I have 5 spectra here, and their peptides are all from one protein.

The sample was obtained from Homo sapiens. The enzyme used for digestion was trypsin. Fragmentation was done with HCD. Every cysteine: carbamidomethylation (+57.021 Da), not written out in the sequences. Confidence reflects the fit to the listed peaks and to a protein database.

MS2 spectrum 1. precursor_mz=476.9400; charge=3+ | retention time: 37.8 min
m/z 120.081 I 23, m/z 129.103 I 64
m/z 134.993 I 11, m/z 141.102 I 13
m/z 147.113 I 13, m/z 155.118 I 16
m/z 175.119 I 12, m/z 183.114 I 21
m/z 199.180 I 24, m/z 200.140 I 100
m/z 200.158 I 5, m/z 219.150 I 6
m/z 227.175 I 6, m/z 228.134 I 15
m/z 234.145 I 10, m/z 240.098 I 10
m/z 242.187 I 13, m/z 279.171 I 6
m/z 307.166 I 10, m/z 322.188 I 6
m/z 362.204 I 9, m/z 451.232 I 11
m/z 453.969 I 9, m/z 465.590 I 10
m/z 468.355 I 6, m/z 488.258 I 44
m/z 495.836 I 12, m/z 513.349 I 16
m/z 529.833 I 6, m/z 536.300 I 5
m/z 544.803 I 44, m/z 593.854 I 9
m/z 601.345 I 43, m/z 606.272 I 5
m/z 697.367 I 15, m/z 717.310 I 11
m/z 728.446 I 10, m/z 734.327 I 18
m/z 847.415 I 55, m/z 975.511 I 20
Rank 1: NIILKLQEDQSK, 99%
What each peak is: 129.103 is y(1)-H2O | 147.113 is y(1) | 199.180 is int II-CO | 200.140 is a(2) | 227.175 is int II | 228.134 is b(2) | 234.145 is y(2) | 242.187 is int LK | 362.204 is y(3) | 468.355 is int IILK | 488.258 is y(8)++ | 544.803 is y(9)++ | 601.345 is y(10)++ | 606.272 is y(5) | 717.310 is y(6)-NH3 | 734.327 is y(6) | 847.415 is y(7) | 975.511 is y(8)

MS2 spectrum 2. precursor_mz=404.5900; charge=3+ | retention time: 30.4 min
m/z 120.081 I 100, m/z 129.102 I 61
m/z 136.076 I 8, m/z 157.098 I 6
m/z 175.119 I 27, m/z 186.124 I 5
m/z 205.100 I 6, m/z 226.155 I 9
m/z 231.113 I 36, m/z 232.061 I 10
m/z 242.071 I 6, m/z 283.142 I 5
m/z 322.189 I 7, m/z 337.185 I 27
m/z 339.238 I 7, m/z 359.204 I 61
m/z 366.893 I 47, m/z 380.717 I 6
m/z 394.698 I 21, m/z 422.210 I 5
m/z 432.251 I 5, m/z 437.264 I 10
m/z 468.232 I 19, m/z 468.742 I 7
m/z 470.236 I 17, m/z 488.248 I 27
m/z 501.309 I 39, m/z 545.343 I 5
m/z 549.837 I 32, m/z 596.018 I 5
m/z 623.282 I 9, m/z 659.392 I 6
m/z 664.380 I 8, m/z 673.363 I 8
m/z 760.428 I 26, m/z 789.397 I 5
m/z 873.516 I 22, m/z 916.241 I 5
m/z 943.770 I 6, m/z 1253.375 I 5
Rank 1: IPKITNLKER, 90%
What each peak is: 175.119 is y(1) | 339.238 is b(3) | 366.893 is y(9)+++ | 380.717 is y(6)++ | 432.251 is y(3) | 437.264 is y(7)++ | 501.309 is y(8)++ | 545.343 is y(4) | 549.837 is y(9)++ | 659.392 is y(5) | 760.428 is y(6) | 873.516 is y(7)

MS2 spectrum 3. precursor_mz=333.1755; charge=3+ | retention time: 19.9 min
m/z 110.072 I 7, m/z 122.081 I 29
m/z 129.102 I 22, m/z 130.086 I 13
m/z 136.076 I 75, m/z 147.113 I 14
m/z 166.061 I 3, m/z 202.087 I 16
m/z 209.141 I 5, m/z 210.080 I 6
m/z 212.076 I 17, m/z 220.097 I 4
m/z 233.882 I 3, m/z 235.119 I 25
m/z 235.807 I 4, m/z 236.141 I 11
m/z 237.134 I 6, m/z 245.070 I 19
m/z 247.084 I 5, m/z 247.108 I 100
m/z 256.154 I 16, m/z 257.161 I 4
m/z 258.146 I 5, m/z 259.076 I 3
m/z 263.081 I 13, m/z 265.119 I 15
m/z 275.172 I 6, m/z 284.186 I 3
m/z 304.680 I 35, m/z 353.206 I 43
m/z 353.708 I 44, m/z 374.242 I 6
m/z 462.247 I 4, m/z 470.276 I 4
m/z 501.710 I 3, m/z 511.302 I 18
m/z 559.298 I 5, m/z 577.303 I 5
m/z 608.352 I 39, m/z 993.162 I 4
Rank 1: EYPPHVQK, 99%
What each peak is: 110.072 is immonium H | 129.102 is y(1)-H2O | 130.086 is y(1)-NH3 | 136.076 is immonium Y | 147.113 is y(1) | 209.141 is int HV-CO | 235.119 is int PH | 235.807 is y(6)+++ | 237.134 is int HV | 256.154 is y(4)++ | 257.161 is y(2)-H2O | 258.146 is y(2)-NH3 | 265.119 is a(2) | 275.172 is y(2) | 304.680 is y(5)++ | 353.206 is y(6)++ | 374.242 is y(3) | 462.247 is int PHVQ | 511.302 is y(4) | 559.298 is int PPHVQ | 608.352 is y(5)

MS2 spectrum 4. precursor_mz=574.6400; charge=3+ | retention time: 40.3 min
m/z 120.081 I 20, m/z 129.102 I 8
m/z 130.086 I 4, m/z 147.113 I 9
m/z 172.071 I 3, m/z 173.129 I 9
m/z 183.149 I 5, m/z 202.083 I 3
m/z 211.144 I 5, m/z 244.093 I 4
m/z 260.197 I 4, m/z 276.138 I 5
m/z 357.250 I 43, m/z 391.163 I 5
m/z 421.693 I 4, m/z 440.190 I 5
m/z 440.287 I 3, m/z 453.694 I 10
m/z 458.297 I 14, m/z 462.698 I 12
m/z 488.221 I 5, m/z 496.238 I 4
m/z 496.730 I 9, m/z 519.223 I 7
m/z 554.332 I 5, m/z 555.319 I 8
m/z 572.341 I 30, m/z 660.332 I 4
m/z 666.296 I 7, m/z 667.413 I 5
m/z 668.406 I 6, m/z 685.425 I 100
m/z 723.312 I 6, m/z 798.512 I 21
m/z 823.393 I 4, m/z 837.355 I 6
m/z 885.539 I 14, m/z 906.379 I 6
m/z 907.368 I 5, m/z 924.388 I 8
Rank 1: M[+15.9949]KDQFGNSIINTPLK, 90%
What each peak is: 120.081 is immonium F | 129.102 is y(1)-H2O | 130.086 is y(1)-NH3 | 147.113 is y(1) | 172.071 is int GN | 183.149 is int PL-CO | 202.083 is int NS | 211.144 is int PL | 244.093 is int DQ | 260.197 is y(2) | 276.138 is b(2) | 357.250 is y(3) | 391.163 is b(3) | 440.287 is y(4)-H2O | 453.694 is b(8)-H2O++ | 458.297 is y(4) | 462.698 is b(8)++ | 519.223 is b(4) | 554.332 is y(5)-H2O | 555.319 is y(5)-NH3 | 572.341 is y(5) | 666.296 is b(5) | 667.413 is y(6)-H2O | 685.425 is y(6) | 723.312 is b(6) | 798.512 is y(7) | 837.355 is b(7) | 885.539 is y(8) | 906.379 is b(8)-H2O | 907.368 is b(8)-NH3 | 924.388 is b(8)

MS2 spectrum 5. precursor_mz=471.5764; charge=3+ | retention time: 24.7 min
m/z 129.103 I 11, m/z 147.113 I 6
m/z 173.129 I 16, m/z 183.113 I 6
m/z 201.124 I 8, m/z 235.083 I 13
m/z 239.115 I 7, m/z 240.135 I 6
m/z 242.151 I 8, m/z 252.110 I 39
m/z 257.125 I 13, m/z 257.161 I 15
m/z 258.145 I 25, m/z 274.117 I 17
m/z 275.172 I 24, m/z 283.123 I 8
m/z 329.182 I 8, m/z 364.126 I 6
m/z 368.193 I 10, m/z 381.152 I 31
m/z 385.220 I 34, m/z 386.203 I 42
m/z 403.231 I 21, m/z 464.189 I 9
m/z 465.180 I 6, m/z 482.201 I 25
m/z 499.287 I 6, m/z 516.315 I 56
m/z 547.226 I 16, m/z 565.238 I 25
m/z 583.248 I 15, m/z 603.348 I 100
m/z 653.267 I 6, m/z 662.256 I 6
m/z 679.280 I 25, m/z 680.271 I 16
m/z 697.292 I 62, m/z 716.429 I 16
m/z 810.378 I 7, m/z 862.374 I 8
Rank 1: NHETTNLSIQQK, 99%
What each peak is: 129.103 is y(1)-H2O | 147.113 is y(1) | 173.129 is int LS-CO | 183.113 is int LS-H2O | 201.124 is int LS | 235.083 is b(2)-NH3 | 242.151 is int IQ | 252.110 is b(2) | 257.125 is int QQ | 257.161 is y(2)-H2O | 258.145 is y(2)-NH3 | 275.172 is y(2) | 283.123 is b(5)-H2O++ | 329.182 is int TNL | 364.126 is b(3)-NH3 | 381.152 is b(3) | 385.220 is y(3)-H2O | 386.203 is y(3)-NH3 | 403.231 is y(3) | 464.189 is b(4)-H2O | 482.201 is b(4) | 499.287 is y(4)-NH3 | 516.315 is y(4) | 565.238 is b(5)-H2O | 583.248 is b(5) | 603.348 is y(5) | 679.280 is b(6)-H2O | 680.271 is b(6)-NH3 | 697.292 is b(6) | 716.429 is y(6) | 810.378 is b(7)

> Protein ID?
Sentrin-specific protease 6 (SENP6, Q9GZR1).

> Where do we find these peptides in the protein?
EYPPHVQK (162-169), IPKITNLKER (312-321), MKDQFGNSIINTPLK (405-419), NHETTNLSIQQK (725-736), NIILKLQEDQSK (1073-1084).

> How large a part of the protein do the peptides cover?
57 of 1112 residues covered (5%).